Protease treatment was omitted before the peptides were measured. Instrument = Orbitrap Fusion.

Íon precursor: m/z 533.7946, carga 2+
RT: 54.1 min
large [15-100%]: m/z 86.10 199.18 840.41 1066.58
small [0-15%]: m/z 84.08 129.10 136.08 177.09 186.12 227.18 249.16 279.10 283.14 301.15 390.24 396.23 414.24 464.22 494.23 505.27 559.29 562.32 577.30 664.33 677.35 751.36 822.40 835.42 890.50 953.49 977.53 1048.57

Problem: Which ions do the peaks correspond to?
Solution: 177.09 (y2 +SA); 562.32 (y6); 677.35 (y7 +D); 840.41 (y8 +Y); 953.49 (y9 +L); 227.18 (b2 +LL); 390.24 (b3 +Y); 505.27 (b4 +D); 890.50 (b8); 977.53 (b9 +S); 822.40 (y8-H2O); 199.18 (a2); 1066.58 (precursor); 186.12 (int GK); 279.10 (int YD); 301.15 (int DGK); 414.24 (int DGKL); 464.22 (int YDGK); 84.08 (imm. K-NH3); 86.10 (imm. L/I); 136.08 (imm. Y)

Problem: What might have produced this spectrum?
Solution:
1. LLYDGKLSSA [very high]

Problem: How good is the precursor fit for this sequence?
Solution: Calculated m/z 533.7926 implies an error of +3.8 ppm.